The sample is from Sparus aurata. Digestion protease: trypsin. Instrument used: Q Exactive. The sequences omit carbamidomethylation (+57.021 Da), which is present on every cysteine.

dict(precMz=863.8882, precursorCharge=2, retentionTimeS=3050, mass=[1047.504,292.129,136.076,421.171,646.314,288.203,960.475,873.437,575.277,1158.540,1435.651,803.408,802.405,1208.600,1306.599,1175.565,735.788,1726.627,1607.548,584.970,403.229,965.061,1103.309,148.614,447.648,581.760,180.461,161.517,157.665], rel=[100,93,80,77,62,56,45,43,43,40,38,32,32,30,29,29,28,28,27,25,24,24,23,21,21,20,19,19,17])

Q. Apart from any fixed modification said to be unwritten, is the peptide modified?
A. No.

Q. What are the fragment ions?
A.
- 288.203: y2
- 403.229: y3
- 575.277: y5
- 646.314: y6
- 802.405: y8
- 873.437: y9
- 960.475: y10
- 1047.504: y11
- 1175.565: y12
- 1306.599: y13
- 1435.651: y14
- 292.129: b2
- 421.171: b3
- 1158.540: y12-NH3
- 136.076: imm. Y
- 803.408: y8 isotope

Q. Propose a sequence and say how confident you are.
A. YQEMQSSAGVAGDDLR 99%

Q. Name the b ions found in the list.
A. b2 and b3.

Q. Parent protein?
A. Keratin 5 (LOC115584555, A0A671UA90), residues 353 to 368.

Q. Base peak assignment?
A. Ion: y11. m/z: 1047.504. Corresponds to the last 11 residues (SSAGVAGDDLR), charge 1+.

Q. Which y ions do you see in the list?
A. y2, y3, y5, y6, y8, y9, y10, y11, y12, y13 and y14.